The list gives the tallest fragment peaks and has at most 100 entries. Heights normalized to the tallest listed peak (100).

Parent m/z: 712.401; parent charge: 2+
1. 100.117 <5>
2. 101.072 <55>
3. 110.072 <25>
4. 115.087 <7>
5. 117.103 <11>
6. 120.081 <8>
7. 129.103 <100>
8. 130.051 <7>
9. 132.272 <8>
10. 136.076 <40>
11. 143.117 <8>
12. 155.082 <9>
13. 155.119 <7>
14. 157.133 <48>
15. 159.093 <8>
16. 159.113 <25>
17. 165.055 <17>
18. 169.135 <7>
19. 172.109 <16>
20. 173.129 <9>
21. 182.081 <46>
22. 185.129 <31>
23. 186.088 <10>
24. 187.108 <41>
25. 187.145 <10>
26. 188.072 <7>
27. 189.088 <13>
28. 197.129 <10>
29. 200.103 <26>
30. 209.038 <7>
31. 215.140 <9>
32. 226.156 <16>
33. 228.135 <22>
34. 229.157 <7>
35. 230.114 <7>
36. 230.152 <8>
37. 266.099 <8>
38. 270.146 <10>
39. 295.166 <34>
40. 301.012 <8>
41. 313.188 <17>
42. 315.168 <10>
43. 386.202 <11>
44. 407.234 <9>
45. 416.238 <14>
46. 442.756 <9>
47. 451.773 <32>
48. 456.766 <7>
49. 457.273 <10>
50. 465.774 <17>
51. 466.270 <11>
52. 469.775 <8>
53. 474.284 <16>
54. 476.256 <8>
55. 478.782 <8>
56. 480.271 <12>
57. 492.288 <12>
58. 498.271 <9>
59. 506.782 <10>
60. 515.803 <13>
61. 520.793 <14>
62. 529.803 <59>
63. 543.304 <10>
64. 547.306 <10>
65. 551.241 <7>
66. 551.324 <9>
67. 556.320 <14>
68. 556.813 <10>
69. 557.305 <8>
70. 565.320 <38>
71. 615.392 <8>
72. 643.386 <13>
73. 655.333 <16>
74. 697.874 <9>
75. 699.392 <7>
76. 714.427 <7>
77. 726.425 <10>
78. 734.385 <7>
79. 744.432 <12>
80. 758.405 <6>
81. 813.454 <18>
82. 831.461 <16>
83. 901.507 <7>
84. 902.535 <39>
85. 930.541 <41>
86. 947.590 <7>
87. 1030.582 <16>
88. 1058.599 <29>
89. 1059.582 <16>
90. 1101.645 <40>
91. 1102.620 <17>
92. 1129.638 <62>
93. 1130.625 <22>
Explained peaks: 101.072 immonium Q; 136.076 immonium Y; 182.081 y(1); 230.152 b(2); 295.166 y(2); 313.188 b(6)-H2O²⁺; 315.168 internal SVQ; 386.202 internal SVQA; 407.234 b(8)-H2O²⁺; 416.238 b(8)²⁺; 456.766 b(9)-H2O²⁺; 465.774 b(9)²⁺; 520.793 b(10)-H2O²⁺; 529.803 b(10)²⁺; 556.320 b(11)-H2O²⁺; 556.813 b(11)-NH3²⁺; 565.320 b(11)²⁺; 615.392 a(6); 643.386 b(6); 726.425 b(7)-H2O; 744.432 b(7); 813.454 b(8)-H2O; 831.461 b(8); 930.541 b(9); 1058.599 b(10); 1101.645 a(11); 1129.638 b(11)
Candidate sequences:
  TKRGSITSVQAIY	99%
Modified residues: none; Chemical formula: C62H106N18O20; Bond coverage: 8 of 12; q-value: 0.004; Protein match: ATP synthase subunit beta (atpD, A0A0K2G7Z8); Position in protein: 302-314; Species: Nitrospira moscoviensis; Stretches of unproven order: T1-K2, R3-I6

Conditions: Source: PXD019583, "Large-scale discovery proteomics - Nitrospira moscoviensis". Source species: Nitrospira moscoviensis. Deep discovery proteomics of the nitrite-oxidizing bacterium Nitrospira moscoviensis grown on nitrite in a membrane bioreactor, to confirm expression of a genome-scale metabolic model. A soluble/whole-cell protein digest was split into 8 high pH reversed-phase fractions, and a membrane protein fraction was digested with five protease schemes; each was injected in duplicate. Digestion of the proteins employed chymotrypsin. Measurements were performed with Q Exactive as the instrument.